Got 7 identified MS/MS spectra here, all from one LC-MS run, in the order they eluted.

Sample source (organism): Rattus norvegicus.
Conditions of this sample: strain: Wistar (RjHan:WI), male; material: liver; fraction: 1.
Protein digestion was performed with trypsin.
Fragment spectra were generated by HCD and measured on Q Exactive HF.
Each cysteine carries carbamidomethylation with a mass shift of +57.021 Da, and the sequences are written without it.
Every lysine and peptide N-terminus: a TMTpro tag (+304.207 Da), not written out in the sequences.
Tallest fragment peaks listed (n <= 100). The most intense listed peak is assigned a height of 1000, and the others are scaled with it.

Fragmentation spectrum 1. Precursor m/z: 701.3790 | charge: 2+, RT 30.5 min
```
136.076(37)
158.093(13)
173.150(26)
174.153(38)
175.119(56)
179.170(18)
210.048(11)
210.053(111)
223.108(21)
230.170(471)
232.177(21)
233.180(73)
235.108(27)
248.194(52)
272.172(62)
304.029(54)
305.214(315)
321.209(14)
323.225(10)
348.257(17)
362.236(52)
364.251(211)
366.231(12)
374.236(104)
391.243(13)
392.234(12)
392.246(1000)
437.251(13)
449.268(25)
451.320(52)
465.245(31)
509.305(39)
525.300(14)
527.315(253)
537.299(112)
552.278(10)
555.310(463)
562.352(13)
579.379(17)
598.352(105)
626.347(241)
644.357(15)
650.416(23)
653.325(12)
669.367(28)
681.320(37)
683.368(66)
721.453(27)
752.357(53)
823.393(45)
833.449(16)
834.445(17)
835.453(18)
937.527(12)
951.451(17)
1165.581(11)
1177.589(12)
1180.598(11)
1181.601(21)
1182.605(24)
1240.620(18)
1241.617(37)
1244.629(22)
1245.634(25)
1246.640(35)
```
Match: CSEAAQK, fairly high, 85%
Matched intensity: 14% | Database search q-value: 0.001
Peaks accounted for: 451.320 (y1), 579.379 (y2), 650.416 (y3), 721.453 (y4), 937.527 (y6), 465.245 (b1), 552.278 (b2), 681.320 (b3), 752.357 (b4), 823.393 (b5), 951.451 (b6), 562.352 (y2-17), 437.251 (a1), 653.325 (a3), 305.214 (cleaved tag)

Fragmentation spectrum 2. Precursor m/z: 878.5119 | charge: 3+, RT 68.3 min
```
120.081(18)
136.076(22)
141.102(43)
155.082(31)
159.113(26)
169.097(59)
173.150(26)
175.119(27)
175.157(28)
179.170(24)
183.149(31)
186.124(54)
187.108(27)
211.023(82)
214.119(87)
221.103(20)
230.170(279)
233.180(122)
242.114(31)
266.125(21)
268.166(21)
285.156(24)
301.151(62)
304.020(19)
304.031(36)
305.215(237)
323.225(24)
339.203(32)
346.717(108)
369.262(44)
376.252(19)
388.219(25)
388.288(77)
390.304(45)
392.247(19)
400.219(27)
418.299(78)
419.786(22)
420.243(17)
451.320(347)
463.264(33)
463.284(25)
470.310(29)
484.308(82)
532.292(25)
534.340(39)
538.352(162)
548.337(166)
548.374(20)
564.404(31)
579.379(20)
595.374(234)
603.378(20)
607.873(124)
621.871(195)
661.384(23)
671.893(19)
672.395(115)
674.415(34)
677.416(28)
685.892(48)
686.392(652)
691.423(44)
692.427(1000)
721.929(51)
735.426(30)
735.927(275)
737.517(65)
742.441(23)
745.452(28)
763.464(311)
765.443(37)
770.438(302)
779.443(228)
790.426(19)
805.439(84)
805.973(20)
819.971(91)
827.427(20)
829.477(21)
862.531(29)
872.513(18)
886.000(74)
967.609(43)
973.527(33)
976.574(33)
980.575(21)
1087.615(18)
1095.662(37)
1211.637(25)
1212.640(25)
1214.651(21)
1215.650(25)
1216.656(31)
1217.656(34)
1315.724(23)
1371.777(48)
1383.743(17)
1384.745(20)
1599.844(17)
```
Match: KTEQFEVSVNVAPGSK via the M+1 peak, high, 99%
Matched intensity: 70% | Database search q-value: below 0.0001
Peaks accounted for: 451.320 (y1), 538.352 (y2), 595.374 (y3), 692.427 (y4), 346.717 (y4(2+)), 763.464 (y5), 862.531 (y6), 976.574 (y7), 737.517 (b1), 369.262 (b1(2+)), 419.786 (b2(2+)), 967.609 (b3), 484.308 (b3(2+)), 1095.662 (b4), 548.337 (b4(2+)), 621.871 (b5(2+)), 1371.777 (b6), 686.392 (b6(2+)), 735.927 (b7(2+)), 779.443 (b8(2+)), 886.000 (b10(2+)), 674.415 (y4-18), 745.452 (y5-18), 770.438 (b8-18(2+)), 819.971 (b9-18(2+)), 141.102 (int AP-28), 155.082 (int PG), 159.113 (int VS-28), 169.097 (int AP), 186.124 (int VN-28), 187.108 (int VS), 214.119 (int VN), 242.114 (int PGS), 268.166 (int VAP), 285.156 (int NVA), 301.151 (int SVN), 400.219 (int VSVN), 120.081 (imm(F)), 305.215 (cleaved tag)

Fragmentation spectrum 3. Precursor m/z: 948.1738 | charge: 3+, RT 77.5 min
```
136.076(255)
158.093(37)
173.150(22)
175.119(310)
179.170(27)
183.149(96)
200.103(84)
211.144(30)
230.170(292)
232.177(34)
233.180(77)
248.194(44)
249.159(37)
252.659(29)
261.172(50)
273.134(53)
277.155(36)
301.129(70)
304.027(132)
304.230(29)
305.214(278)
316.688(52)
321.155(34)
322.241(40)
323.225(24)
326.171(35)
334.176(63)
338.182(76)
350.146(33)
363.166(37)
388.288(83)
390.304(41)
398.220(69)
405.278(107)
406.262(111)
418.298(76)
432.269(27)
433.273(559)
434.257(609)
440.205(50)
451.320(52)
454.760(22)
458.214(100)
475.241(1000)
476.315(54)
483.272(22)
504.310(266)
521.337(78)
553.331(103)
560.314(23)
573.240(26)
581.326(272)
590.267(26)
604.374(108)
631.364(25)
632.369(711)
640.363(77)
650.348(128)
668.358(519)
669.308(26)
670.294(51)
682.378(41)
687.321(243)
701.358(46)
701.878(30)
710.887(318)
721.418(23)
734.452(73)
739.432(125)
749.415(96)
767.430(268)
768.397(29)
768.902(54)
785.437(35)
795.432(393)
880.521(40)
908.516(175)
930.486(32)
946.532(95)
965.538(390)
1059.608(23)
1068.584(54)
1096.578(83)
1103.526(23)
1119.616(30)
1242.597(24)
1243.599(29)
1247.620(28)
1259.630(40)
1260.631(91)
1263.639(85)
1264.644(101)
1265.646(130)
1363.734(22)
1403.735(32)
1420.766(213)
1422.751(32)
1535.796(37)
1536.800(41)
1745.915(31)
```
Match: QAQYLGMPIN(deam)GPFKPDHYR via the M+1 peak, fairly high, 90%
Matched intensity: 60%
Peaks accounted for: 175.119 (y1), 338.182 (y2), 475.241 (y3), 590.267 (y4), 687.321 (y5), 1119.616 (y6), 560.314 (y6(2+)), 1363.734 (y8), 682.378 (y8(2+)), 1420.766 (y9), 710.887 (y9(2+)), 1535.796 (y10), 768.397 (y10(2+)), 1745.915 (y12), 433.273 (b1), 504.310 (b2), 632.369 (b3), 795.432 (b4), 908.516 (b5), 965.538 (b6), 1096.578 (b7), 158.093 (y1-17), 321.155 (y2-17), 458.214 (y3-17), 573.240 (y4-17), 669.308 (y5-18), 670.294 (y5-17), 701.878 (y9-18(2+)), 1403.735 (b10-18), 405.278 (a1), 476.315 (a2), 604.374 (a3), 880.521 (a5), 1068.584 (a7), 183.149 (int PI-28), 200.103 (int AQ), 211.144 (int PI), 249.159 (int YL-28), 273.134 (int HY-28), 277.155 (int YL), 301.129 (int HY), 326.171 (int PIN(deam)), 334.176 (int YLG), 350.146 (int PDH), 363.166 (int AQY), 734.452 (int GPFK), 136.076 (imm(Y)), 305.214 (cleaved tag), 768.902 (y10(2+) isotope), 1536.800 (y10 isotope)

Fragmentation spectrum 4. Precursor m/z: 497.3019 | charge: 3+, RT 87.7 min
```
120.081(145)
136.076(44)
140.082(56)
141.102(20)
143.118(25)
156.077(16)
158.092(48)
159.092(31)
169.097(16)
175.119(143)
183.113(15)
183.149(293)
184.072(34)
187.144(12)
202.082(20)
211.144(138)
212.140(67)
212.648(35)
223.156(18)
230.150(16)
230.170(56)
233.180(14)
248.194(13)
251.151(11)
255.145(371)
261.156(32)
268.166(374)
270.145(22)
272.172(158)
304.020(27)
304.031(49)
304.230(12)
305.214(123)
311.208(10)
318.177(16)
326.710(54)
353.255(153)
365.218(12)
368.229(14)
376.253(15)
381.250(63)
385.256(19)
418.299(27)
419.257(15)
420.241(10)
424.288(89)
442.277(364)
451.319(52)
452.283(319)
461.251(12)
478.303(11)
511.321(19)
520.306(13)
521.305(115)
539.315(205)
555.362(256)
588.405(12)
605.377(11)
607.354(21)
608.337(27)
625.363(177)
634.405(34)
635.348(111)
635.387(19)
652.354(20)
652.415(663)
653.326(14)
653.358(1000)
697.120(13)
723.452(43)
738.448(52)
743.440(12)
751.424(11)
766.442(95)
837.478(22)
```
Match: FSNLAPLGIPR via the M+1 peak, high, 99%
Matched intensity: 84% | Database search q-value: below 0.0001
Peaks accounted for: 175.119 (y1), 272.172 (y2), 385.256 (y3), 442.277 (y4), 555.362 (y5), 652.415 (y6), 326.710 (y6(2+)), 723.452 (y7), 452.283 (b1), 539.315 (b2), 653.358 (b3), 766.442 (b4), 837.478 (b5), 158.092 (y1-17), 255.145 (y2-17), 368.229 (y3-17), 635.387 (y6-17), 521.305 (b2-18), 635.348 (b3-18), 424.288 (a1), 511.321 (a2), 625.363 (a3), 738.448 (a4), 141.102 (int AP-28), 169.097 (int AP), 183.149 (int PL-28), 184.072 (int SN-18), 202.082 (int SN), 211.144 (int PL), 268.166 (int PLG), 381.250 (int PLGI), 478.303 (int PLGIP), 120.081 (imm(F)), 305.214 (cleaved tag)

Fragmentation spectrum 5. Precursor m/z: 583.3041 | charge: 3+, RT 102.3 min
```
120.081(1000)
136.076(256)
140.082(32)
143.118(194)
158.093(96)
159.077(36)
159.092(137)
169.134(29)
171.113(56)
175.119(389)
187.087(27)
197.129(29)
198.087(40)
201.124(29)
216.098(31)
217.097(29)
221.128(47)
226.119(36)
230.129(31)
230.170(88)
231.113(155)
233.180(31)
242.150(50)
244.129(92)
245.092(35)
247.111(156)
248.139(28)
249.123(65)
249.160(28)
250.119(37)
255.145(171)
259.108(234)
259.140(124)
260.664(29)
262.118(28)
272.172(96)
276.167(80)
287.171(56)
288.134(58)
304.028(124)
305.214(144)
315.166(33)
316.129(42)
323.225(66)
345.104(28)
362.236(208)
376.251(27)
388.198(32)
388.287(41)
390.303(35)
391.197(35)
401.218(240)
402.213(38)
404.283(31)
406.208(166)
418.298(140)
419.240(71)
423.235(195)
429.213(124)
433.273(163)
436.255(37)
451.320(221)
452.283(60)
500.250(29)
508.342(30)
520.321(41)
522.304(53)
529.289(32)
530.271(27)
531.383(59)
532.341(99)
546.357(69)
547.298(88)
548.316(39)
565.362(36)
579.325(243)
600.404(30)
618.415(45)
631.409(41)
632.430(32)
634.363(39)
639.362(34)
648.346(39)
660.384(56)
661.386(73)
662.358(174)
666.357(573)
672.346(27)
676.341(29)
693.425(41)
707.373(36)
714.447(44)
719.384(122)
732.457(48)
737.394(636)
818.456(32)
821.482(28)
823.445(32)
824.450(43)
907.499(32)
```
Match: GWNFN(deam)YLQFPR via the M+1 peak, fairly high, 90%
Matched intensity: 34%
Peaks accounted for: 175.119 (y1), 272.172 (y2), 419.240 (y3), 547.298 (y4), 660.384 (y5), 823.445 (y6), 362.236 (b1), 548.316 (b2), 662.358 (b3), 158.093 (y1-17), 255.145 (y2-17), 402.213 (y3-17), 529.289 (y4-18), 530.271 (y4-17), 520.321 (a2), 634.363 (a3), 120.081 (imm(F)), 136.076 (imm(Y)), 159.092 (imm(W)), 305.214 (cleaved tag), 661.386 (y5 isotope), 824.450 (y6 isotope)

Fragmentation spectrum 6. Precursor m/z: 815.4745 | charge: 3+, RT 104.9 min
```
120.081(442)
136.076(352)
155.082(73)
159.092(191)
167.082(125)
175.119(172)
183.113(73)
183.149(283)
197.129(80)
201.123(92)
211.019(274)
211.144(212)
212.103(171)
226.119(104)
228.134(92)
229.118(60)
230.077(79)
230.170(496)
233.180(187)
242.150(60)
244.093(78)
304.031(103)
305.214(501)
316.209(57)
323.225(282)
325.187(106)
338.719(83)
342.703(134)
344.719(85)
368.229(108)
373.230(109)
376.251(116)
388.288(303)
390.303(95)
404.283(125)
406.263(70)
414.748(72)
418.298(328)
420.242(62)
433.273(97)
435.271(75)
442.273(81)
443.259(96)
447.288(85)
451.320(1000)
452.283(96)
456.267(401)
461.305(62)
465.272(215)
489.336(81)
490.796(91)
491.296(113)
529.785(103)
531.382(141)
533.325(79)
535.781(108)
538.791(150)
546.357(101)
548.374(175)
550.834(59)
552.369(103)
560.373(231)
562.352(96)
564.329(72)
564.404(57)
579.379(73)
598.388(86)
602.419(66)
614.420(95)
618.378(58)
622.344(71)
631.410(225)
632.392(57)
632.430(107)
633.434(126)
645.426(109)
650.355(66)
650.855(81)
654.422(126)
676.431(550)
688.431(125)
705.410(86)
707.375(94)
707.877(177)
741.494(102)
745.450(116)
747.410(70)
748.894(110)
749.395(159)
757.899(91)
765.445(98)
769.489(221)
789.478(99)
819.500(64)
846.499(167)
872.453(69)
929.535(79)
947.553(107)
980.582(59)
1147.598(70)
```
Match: AALAGGTTM(ox)IIDFAIPQK via the M+2 peak, high, 99%
Matched intensity: 28% | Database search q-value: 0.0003
Peaks accounted for: 451.320 (y1), 579.379 (y2), 676.431 (y3), 338.719 (y3(2+)), 376.251 (b1), 447.288 (b2), 560.373 (b3), 631.410 (b4), 688.431 (b5), 745.450 (b6), 846.499 (b7), 947.553 (b8), 562.352 (y2-17), 929.535 (b8-18), 242.150 (int LAG), 120.081 (imm(F)), 305.214 (cleaved tag)

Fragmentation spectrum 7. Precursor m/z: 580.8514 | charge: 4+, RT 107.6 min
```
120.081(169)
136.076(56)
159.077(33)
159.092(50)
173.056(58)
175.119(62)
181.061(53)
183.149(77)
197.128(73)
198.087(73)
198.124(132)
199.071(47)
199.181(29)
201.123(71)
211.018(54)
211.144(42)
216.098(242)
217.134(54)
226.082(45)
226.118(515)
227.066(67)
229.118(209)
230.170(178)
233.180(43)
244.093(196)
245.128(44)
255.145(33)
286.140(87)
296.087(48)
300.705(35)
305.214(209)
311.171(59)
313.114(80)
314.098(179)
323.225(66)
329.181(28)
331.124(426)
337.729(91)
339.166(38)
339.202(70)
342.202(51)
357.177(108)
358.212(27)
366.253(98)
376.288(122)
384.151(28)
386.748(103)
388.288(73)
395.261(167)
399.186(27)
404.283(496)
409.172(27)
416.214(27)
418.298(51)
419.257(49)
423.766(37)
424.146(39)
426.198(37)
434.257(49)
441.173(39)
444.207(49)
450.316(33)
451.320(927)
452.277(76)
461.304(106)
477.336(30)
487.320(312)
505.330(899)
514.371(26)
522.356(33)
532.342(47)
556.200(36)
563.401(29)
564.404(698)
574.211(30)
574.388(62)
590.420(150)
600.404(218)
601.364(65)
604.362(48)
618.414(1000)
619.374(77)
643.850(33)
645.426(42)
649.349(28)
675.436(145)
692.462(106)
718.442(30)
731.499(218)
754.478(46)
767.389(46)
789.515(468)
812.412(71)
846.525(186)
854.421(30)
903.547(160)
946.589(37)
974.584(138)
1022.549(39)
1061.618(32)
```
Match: VTILN(deam)GASQDLIPQLK via the M+1 peak, fairly high, 90%
Matched intensity: 74%
Peaks accounted for: 451.320 (y1), 564.404 (y2), 692.462 (y3), 789.515 (y4), 395.261 (y4(2+)), 404.283 (b1), 505.330 (b2), 618.414 (b3), 731.499 (b4), 846.525 (b5), 903.547 (b6), 974.584 (b7), 1061.618 (b8), 675.436 (y3-17), 386.748 (y4-17(2+)), 487.320 (b2-18), 600.404 (b3-18), 376.288 (a1), 477.336 (a2), 590.420 (a3), 946.589 (a7), 159.077 (int AS), 173.056 (int N(deam)G), 183.149 (int IP-28), 198.087 (int SQ-18), 198.124 (int PQ-28), 201.123 (int LN(deam)-28), 211.144 (int IP), 216.098 (int SQ), 226.118 (int PQ), 229.118 (int LN(deam)), 244.093 (int QD), 286.140 (int LN(deam)G), 313.114 (int SQD-18), 331.124 (int SQD), 339.202 (int IPQ), 342.202 (int ILN(deam)), 357.177 (int QDL), 444.207 (int SQDL), 305.214 (cleaved tag)